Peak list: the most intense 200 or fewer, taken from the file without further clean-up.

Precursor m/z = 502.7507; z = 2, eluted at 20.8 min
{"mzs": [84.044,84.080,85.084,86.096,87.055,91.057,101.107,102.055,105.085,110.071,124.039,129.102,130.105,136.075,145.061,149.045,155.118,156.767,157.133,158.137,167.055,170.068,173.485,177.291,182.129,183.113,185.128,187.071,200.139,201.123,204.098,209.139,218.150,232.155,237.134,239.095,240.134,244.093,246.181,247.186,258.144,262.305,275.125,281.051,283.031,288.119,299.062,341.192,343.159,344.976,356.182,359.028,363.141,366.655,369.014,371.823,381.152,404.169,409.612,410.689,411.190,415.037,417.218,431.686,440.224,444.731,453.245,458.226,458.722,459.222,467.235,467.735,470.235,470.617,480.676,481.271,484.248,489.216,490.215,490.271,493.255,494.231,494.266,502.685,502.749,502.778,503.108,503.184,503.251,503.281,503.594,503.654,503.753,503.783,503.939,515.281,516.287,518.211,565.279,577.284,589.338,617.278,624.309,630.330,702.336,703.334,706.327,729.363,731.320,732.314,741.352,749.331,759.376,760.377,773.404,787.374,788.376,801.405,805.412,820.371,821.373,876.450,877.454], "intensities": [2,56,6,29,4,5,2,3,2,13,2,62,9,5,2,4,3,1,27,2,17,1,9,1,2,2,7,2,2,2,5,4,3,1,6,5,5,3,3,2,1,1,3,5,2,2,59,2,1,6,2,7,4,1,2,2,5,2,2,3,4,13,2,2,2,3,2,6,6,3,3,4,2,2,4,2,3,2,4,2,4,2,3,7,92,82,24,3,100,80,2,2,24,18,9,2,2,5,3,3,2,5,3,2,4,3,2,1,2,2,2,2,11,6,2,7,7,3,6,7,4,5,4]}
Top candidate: ALNEHHVNA
Posterior probability: 0.99
PTMs: none
Formula: C42H65N15O14
Calculated mass: 1003.4835 Da
Precursor error: +3.3 ppm
Bond coverage: 8 of 8
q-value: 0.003
Precursor neutral mass: 1003.487 Da
Marked peaks:
mz,ion
204.098,y2 +NA
440.224,y4 +HV
577.284,y5 +H
706.327,y6 +E
820.371,y7 +N
410.689,y7 2+
467.235,y8 2+ +L
185.128,b2 +AL
565.279,b5 +NEH
702.336,b6 +H
801.405,b7 +V
458.226,b8 2+ +N
187.071,y2-NH3
458.722,y8-NH3 2+
411.190,b4-NH3
343.159,b6-NH3 2+
157.133,a2
773.404,a7
494.231,prec-NH3 2+
502.749,prec 2+
363.141,NEH-H2O internal
381.152,NEH internal
404.169,EHH internal
518.211,NEHH internal
84.044,immonium E-H2O
86.096,immonium L/I
87.055,immonium N
102.055,immonium E
110.071,immonium H
158.137,a2 M+1
459.222,y8-NH3 2+ M+1
703.334,b6 M+1
821.373,y7 M+1

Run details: Sample from Homo sapiens. The sample: run type: fraction series; strain: SK-N-MC expressing HLA-A*02:01; material: cells; health: Ewing sarcoma; treatment: interferon gamma; dose: 100 IU/mL; time: 24 h; extract: HLA class I peptides (bb7.2 immunoprecipitation); fraction: 8. The samples were not digested with a protease. For these measurements the instrument was Orbitrap Fusion and fragmentation was done by HCD.